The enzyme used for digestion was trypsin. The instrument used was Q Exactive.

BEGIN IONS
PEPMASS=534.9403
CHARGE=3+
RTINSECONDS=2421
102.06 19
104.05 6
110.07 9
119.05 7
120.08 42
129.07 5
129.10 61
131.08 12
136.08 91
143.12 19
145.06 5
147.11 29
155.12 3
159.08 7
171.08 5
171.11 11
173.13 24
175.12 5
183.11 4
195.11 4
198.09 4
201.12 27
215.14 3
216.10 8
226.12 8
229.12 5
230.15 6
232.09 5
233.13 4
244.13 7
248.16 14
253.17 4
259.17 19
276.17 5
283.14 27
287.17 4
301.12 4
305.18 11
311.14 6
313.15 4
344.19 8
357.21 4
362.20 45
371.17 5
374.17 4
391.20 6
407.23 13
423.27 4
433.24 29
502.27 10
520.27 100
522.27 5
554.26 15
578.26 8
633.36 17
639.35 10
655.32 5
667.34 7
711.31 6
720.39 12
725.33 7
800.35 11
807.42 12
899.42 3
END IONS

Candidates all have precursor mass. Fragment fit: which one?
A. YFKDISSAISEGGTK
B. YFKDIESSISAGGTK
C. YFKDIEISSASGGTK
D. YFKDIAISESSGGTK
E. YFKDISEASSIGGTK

(B)

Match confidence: very strong, 99%
Annotated peaks: 147.11 -> y1, 248.16 -> y2, 305.18 -> y3, 362.20 -> y4, 433.24 -> y5, 520.27 -> y6, 633.36 -> y7, 720.39 -> y8, 807.42 -> y9, 311.14 -> b2, 554.26 -> b4, 667.34 -> b5, 129.10 -> y1-H2O, 230.15 -> y2-H2O, 287.17 -> y3-H2O, 344.19 -> y4-H2O, 502.27 -> y6-H2O, 283.14 -> a2, 639.35 -> a5, 129.07 -> internal AG, 131.08 -> internal SA-CO, 159.08 -> internal SA, 173.13 -> internal SI-CO, 183.11 -> internal SI-H2O, 198.09 -> internal SAG-H2O, 201.12 -> internal SI, 216.10 -> internal SAG, 229.12 -> internal DI, 244.13 -> internal KD, 276.17 -> internal FK, 357.21 -> internal KDI, 391.20 -> internal FKD, 102.06 -> Imm-E, 120.08 -> Imm-F, 136.08 -> Imm-Y